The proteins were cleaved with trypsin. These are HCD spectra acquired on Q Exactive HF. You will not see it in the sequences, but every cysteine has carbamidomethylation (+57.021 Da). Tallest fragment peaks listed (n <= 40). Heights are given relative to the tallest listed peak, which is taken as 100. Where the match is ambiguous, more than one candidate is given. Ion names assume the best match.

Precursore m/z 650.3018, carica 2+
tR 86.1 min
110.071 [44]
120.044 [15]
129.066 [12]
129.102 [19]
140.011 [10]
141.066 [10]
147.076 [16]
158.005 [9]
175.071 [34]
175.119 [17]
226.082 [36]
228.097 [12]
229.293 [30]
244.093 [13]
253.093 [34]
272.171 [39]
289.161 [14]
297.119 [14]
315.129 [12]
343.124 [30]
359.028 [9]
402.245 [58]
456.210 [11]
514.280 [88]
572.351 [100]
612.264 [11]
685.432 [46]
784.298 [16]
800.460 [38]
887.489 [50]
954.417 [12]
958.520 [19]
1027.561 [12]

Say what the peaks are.
175.119 [y1]; 289.161 [y2]; 402.245 [y3]; 572.351 [y5]; 685.432 [y6]; 800.460 [y7]; 887.489 [y8]; 958.520 [y9]; 175.071 [b2]; 1027.561 [y10-98]; 514.280 [y10-98^2]; 244.093 [b3-98]; 315.129 [b4-98]; 147.076 [a2]

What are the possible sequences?
SSS(ph)ASDLGIINR (prob. 98%)

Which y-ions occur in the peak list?
y1, y2, y3, y5, y6, y7, y8 and y9.

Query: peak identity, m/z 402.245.
For m/z 402.245, the assignment is y3: the last 3 residues (INR), charge 1+.

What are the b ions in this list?
b2.

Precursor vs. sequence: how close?
The expected m/z is 650.3007, making the error +1.8 ppm.